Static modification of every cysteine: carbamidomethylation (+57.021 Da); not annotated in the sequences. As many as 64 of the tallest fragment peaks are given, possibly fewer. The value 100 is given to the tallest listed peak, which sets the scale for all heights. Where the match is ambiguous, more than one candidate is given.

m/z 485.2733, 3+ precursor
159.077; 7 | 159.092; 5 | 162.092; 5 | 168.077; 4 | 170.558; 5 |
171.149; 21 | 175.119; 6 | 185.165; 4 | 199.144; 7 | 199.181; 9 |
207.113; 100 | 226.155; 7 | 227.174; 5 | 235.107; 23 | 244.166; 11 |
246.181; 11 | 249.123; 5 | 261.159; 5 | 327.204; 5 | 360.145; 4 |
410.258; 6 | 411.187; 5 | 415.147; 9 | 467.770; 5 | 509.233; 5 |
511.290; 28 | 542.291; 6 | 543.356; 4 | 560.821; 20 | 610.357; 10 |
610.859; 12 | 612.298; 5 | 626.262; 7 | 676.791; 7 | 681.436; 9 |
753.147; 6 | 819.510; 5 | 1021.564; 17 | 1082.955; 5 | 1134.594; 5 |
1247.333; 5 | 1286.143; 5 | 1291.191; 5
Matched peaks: 246.181 = y2 | 819.510 = y7 | 410.258 = y7++ | 467.770 = y8++ | 1021.564 = y9 | 511.290 = y9++ | 560.821 = y10++ | 610.357 = y11++ | 235.107 = b2 | 207.113 = a2 | 171.149 = int(VV-CO) | 199.144 = int(VV) | 261.159 = int(FL) | 610.859 = y11++ isotope
Top hit: SFVVSDKNAFLVK
Confidence: 99%
Modified residues: none
Precursor mass error: +0.3 ppm
Share of listed intensity explained: 62%
Backbone bonds with an ion: 6 of 12
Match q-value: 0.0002
Species: Aquifex aeolicus
Residues the ladder does not order: S1-F2, K7-L11, V12-K13

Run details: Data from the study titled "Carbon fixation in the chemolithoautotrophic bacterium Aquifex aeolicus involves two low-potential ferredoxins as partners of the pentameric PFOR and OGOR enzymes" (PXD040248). Species sampled: Aquifex aeolicus. Experimental condition: strain: VF5; material: cells; medium: SME mineral medium with H2/CO2 and thiosulfate; time: late exponential phase; extract: soluble fraction. The proteins underwent trypsin digestion. The fragmentation method was HCD, and the measurements were made on Q Exactive.